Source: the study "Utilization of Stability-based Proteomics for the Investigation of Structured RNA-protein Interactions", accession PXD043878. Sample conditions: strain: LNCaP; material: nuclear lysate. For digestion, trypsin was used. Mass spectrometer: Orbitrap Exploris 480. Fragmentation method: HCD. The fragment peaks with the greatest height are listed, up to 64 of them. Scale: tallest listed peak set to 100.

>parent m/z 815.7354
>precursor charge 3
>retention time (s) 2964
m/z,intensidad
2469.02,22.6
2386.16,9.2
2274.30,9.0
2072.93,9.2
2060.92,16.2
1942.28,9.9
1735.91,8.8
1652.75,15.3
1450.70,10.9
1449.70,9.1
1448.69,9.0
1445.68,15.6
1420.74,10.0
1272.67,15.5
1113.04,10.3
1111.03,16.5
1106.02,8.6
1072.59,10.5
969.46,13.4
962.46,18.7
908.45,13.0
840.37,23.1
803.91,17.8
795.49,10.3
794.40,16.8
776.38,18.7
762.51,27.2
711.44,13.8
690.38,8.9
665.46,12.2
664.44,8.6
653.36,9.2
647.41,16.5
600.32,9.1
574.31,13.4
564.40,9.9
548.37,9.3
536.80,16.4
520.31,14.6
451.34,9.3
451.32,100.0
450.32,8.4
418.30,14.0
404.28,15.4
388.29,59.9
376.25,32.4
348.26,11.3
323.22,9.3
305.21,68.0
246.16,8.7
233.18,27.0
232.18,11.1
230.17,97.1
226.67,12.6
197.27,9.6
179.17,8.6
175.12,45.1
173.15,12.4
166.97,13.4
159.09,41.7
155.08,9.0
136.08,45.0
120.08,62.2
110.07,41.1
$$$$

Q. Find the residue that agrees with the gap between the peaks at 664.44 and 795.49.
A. It works out to 131.05, which fits methionine (M) (residue mass 131.04).

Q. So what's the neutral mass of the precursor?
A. Computed: 2444.184 Da. Method: (m/z − 1.00728) × 3.

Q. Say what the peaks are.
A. 451.32 (y1 +K(tmtpro)); 664.44 (y3 +GR); 795.49 (y4 +M); 1072.59 (y6 +NY); 536.80 (y6++); 1272.67 (y8 +AE); 376.25 (b1 +(tmtpro)-A); 840.37 (b5); 647.41 (y3-NH3); 574.31 (b3-CH4SO); 776.38 (b5-CH4SO); 962.46 (b6-CH4SO); 348.26 (a1); 794.40 (precursor-CH4SO+++); 120.08 (F immonium); 136.08 (Y immonium); 159.09 (W immonium); 305.21 (cleaved tag)

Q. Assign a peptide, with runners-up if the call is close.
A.
  (tmtpro)-AM(ox)DSDWFAENYMGRK(tmtpro) (99%)